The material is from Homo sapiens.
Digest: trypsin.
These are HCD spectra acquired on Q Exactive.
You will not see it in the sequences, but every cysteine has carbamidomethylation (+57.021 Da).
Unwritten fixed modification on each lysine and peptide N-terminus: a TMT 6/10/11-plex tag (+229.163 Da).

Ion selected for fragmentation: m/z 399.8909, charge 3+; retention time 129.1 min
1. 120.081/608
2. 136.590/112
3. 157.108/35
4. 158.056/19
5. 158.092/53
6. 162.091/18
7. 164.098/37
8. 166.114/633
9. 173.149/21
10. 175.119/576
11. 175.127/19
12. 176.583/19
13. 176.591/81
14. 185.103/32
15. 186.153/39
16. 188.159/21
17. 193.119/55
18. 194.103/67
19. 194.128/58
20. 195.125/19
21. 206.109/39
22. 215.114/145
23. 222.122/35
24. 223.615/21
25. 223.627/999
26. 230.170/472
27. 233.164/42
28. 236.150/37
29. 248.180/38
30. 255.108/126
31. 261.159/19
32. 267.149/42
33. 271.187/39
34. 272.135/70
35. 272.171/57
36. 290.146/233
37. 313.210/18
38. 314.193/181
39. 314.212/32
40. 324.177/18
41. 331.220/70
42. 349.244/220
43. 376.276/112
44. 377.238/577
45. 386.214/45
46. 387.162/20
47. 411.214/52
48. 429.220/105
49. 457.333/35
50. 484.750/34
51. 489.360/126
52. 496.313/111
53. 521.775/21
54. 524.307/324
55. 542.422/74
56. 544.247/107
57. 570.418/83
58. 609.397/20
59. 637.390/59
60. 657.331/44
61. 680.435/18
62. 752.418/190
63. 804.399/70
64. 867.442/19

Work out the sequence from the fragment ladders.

The precursor at m/z 399.8909, charge 3+, has a neutral mass of 1196.651 Da.

From the N-terminus, the b series, with one proton (1.007) as its origin:
b1 377.238: +376.231 = F with the terminal +229.16
b2 524.307: +147.069 = F
b3 637.390: +113.083 = L/I
b4 752.418: +115.028 = D
b5 867.442: +115.024 = D
Between the last b ion and the whole peptide (MH+ - H2O): 312.21 = possibly R + R

Putting the steps together: FFLDD{312.21}. This is not a full sequence. Mass does not tell L from I, so L stands for either.

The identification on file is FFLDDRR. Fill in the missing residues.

RR accounts for the 312.21 gap (calc. 312.202).
The peptide's calculated mass is 1196.650 Da.

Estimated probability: 99%
Marked peaks: 120.081 (imm. F), 157.108 (y1-H2O), 158.092 (y1-NH3), 166.114 (y2++), 175.119 (y1), 215.114 (y3-NH3++), 223.627 (y3++), 230.170 (intact tag), 233.164 (internal-FL-CO), 261.159 (internal-FL), 272.135 (y4-H2O++), 313.210 (y2-H2O), 314.193 (y2-NH3), 331.220 (y2), 349.244 (a1), 377.238 (b1), 387.162 (internal-DDR), 411.214 (y6++), 429.220 (y3-NH3), 496.313 (a2), 524.307 (b2), 544.247 (y4-NH3), 609.397 (a3), 637.390 (b3), 657.331 (y5-NH3), 752.418 (b4), 804.399 (y6-NH3), 867.442 (b5)